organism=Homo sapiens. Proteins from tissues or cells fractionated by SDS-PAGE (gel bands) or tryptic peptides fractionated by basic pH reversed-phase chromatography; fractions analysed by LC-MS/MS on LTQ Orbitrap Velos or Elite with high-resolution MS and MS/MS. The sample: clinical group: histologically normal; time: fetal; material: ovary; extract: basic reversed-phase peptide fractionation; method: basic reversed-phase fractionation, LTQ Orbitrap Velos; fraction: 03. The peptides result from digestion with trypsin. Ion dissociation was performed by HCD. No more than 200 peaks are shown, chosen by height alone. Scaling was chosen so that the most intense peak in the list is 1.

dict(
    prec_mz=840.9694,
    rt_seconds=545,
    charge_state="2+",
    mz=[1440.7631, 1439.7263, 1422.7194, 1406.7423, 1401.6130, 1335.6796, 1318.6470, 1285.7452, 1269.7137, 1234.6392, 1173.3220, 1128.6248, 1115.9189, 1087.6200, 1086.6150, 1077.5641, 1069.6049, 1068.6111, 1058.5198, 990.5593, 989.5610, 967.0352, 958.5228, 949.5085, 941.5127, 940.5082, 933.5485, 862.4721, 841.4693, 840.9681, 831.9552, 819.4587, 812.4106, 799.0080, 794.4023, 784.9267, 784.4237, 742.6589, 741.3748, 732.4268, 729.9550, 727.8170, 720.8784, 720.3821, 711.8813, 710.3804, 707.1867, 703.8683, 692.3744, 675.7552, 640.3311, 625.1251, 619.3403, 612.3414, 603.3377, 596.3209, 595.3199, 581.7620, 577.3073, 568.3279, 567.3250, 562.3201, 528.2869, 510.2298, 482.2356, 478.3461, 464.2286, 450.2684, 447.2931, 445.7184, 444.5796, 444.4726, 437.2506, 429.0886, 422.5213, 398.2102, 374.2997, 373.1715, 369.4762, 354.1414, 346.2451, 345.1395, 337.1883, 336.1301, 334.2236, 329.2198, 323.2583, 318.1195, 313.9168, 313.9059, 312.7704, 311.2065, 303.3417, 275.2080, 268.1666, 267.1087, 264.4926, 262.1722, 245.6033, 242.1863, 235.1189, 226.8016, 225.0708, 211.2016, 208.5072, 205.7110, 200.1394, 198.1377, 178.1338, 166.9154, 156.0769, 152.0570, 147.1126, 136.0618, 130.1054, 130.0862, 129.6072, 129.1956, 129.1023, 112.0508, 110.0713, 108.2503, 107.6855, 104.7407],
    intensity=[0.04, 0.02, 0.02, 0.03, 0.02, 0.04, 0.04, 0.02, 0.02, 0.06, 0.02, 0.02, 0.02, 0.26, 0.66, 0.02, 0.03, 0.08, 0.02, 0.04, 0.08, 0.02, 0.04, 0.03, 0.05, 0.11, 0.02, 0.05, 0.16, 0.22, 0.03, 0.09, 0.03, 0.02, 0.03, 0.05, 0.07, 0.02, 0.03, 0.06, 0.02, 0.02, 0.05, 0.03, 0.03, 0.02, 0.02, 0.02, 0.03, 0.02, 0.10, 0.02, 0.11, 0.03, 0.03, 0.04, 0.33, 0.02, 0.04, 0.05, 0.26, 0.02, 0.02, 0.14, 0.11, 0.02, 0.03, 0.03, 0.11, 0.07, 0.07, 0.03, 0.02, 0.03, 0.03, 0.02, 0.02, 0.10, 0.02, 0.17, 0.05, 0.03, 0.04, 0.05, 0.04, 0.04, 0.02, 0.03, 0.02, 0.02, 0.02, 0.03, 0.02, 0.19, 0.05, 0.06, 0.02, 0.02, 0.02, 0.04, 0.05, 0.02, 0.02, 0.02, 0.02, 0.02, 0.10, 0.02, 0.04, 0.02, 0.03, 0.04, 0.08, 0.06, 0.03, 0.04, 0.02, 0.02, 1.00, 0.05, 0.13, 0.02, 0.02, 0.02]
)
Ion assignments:
147.1126  y1 +K
275.2080  y2 +K
346.2451  y3 +A
447.2931  y4 +T
562.3201  y5 +D
619.3403  y6 +G
732.4268  y7 +I
819.4587  y8 +S
989.5610  y10 +GL
1086.6150  y11 +P
612.3414  y12^2 +H
720.3821  y14^2 +SE
784.4237  y15^2 +K
242.1863  b2 +IK
329.2198  b3 +S
595.3199  b5 +EH
692.3744  b6 +P
862.4721  b8 +GL
949.5085  b9 +S
1234.6392  b12 +IGD
1335.6796  b13 +T
1406.7423  b14 +A
703.8683  b14^2
129.1023  y1-H2O
130.0862  y1-NH3
1068.6111  y11-H2O
603.3377  y12-H2O^2
1422.7194  y14-NH3
311.2065  b3-H2O
577.3073  b5-H2O
567.3250  a5
831.9552  p-H2O^2
840.9681  p^2
200.1394  int. AK
235.1189  int. HP
267.1087  int. EH
268.1666  int. PGL
336.1301  int. SEH-H2O
345.1395  int. GDTA
354.1414  int. SEH
373.1715  int. SIGD
482.2356  int. KSEH
110.0713  immonium H
568.3279  a5 iso1
596.3209  b5 iso1
784.9267  y15^2 iso1
841.4693  p^2 iso1
990.5593  y10 iso1
1087.6200  y11 iso1
Interpretation: IKSEHPGLSIGDTAKK
Reliability: confident, 99%
Modifications: none
Theoretical neutral mass: 1679.9206 Da
Precursor mass error: +2.1 ppm
Intensity explained: 71%
Bond coverage: 14 of 15
Organism: Homo sapiens